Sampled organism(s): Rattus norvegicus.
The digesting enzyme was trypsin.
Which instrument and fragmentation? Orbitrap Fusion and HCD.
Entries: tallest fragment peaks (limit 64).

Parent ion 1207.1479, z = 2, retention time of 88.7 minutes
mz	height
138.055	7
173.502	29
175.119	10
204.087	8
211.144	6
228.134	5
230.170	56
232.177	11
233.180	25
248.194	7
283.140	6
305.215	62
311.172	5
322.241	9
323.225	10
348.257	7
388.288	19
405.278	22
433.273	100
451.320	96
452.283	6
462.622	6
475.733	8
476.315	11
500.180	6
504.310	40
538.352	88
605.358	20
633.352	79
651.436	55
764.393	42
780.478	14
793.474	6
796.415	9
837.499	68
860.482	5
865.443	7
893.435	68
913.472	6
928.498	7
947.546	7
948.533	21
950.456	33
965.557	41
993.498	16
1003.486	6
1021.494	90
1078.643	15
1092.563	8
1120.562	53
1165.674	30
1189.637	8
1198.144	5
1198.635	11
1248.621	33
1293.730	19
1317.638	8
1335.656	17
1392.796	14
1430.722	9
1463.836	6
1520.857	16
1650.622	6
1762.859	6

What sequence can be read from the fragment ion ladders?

The 2+ precursor at m/z 1207.1479 corresponds to a neutral mass of 2412.281 Da.

y series, read from the C-terminus, beginning at water plus a proton (19.018):
y1 451.320: +432.302 = K(+304.21)
y2 538.352: +87.032 = S
y3 651.436: +113.084 = L/I
y4 780.478: +129.042 = E
y5 837.499: +57.021 = G
y6 965.557: +128.058 = Q
y7 1078.643: +113.086 = L/I
y8 1165.674: +87.031 = S
y9 1293.730: +128.056 = Q
y10 1392.796: +99.066 = V
y11 1463.836: +71.040 = A
y12 1520.857: +57.021 = G
From the last y ion to the whole peptide (MH+): 892.43 = a stretch that the mass alone does not identify

The b series goes from the N-terminus, and its starting value is a proton (1.007):
b1 433.273: +432.266 = Q with the terminal +304.21
b2 504.310: +71.037 = A
b3 633.352: +129.042 = E
b4 764.393: +131.041 = M
b5 893.435: +129.042 = E
b6 950.456: +57.021 = G
b7 1021.494: +71.038 = A
b8 1120.562: +99.068 = V
b9 1248.621: +128.059 = Q
b10 1335.656: +87.035 = S
b? 1762.859: +427.203 = a stretch that the mass alone does not identify
Spacing between the final b ion and MH+ minus water: 632.42 = a stretch that the mass alone does not identify

Spectrum assigned to (tmtpro)-QAEMEGAVQSIQGELSK(tmtpro) (calc. 2412.282 Da). The mass differences alone cannot distinguish L from I.

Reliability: high, 99%
Matched peaks:
  451.320 y(1)
  538.352 y(2)
  651.436 y(3)
  780.478 y(4)
  837.499 y(5)
  965.557 y(6)
  1078.643 y(7)
  1165.674 y(8)
  1293.730 y(9)
  1392.796 y(10)
  1463.836 y(11)
  1520.857 y(12)
  433.273 b(1)
  504.310 b(2)
  633.352 b(3)
  764.393 b(4)
  893.435 b(5)
  950.456 b(6)
  1021.494 b(7)
  1120.562 b(8)
  1248.621 b(9)
  1335.656 b(10)
  1762.859 b(14)
  947.546 y(6)-H2O
  948.533 y(6)-NH3
  1003.486 b(7)-H2O
  1317.638 b(10)-H2O
  1430.722 b(11)-H2O
  405.278 a(1)
  476.315 a(2)
  605.358 a(3)
  865.443 a(5)
  993.498 a(7)
  1092.563 a(8)
  1198.144 parent-H2O(2+)
  1198.635 parent-NH3(2+)
  228.134 int. VQ
  305.215 intact tag